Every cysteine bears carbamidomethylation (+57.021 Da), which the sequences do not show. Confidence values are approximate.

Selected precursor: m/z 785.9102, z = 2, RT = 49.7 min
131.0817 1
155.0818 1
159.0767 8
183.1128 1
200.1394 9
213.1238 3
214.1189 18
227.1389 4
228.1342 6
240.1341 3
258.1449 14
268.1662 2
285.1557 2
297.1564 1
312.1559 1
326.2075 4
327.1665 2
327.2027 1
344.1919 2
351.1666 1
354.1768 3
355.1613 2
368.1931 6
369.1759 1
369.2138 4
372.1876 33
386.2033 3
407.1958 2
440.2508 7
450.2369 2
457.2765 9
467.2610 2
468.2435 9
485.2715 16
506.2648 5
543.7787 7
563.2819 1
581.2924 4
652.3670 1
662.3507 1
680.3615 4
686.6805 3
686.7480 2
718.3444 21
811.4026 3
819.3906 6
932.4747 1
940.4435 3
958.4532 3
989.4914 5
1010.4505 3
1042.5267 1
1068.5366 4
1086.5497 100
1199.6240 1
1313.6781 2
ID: SAVNIPGLTPDVMEK
How sure: 99%
Other possibilities: none found
Modified residues: none
Theoretical neutral mass: 1569.8072 Da
Error: -0.9 ppm
Share of listed intensity explained: 84%
Backbone bonds with an ion: 10 of 14
Interpreted peaks: 131.0817: a2; 155.0818: int(PG); 159.0767: b2; 200.1394: int(NI-CO); 214.1189: int(VN); 228.1342: int(NI); 240.1341: b3-H2O; 258.1449: b3; 268.1662: int(IPG); 285.1557: int(AVN); 312.1559: int(PDV); 327.2027: int(VNI); 344.1919: a4; 354.1768: b4-H2O; 355.1613: b4-NH3; 369.2138: int(PGLT); 372.1876: b4; 407.1958: y3; 457.2765: a5; 467.2610: b5-H2O; 468.2435: b5-NH3; 485.2715: b5; 506.2648: y4; 543.7787: y10++; 581.2924: int(PGLTPD); 718.3444: y6; 819.3906: y7; 932.4747: y8; 989.4914: y9; 1068.5366: y10-H2O; 1086.5497: y10; 1199.6240: y11; 1313.6781: y12

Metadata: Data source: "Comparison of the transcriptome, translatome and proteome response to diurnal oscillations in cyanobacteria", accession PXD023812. Taxon: Synechocystis sp. PCC 6803 substr. GT-I. Conditions of this sample: strain: PCC 6803 substrain GT-I; material: cells; medium: BG-11; setting: turbidostat photobioreactor, artificial day-night light regime, 7% CO2. Protease used: trypsin. The mass spectrometer used was Q Exactive HF, with HCD as the fragmentation method.